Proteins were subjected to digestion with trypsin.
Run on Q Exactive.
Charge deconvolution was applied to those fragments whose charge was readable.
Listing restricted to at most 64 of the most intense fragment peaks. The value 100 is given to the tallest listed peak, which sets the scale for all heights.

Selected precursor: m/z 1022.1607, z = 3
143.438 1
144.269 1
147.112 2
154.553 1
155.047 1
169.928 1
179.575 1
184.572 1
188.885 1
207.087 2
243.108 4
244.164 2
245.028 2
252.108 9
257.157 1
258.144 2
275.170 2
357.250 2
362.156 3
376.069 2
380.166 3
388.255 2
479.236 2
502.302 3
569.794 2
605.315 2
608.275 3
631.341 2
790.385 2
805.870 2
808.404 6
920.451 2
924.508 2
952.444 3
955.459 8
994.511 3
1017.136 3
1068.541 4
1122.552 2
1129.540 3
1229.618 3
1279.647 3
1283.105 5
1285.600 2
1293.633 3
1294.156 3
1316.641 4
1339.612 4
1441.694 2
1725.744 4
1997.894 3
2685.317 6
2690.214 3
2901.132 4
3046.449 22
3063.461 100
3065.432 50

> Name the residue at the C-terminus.
K, lysine.

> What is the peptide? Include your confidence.
HNQVESIFLSAIDMYGHQFCIENLQK
Match confidence: high, 99%

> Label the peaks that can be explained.
- 147.112: y1
- 252.108: b2
- 258.144: y2-NH3
- 275.170: y2
- 362.156: b3-H2O
- 380.166: b3
- 388.255: y3
- 479.236: b4
- 502.302: y4
- 608.275: b5
- 631.341: y5
- 790.385: b7-H2O
- 805.870: y13²⁺
- 808.404: b7
- 955.459: b8
- 994.511: y8
- 1068.541: b9
- 1122.552: y9
- 1293.633: y22²⁺
- 1316.641: y11
- 1725.744: y14
- 2685.317: y23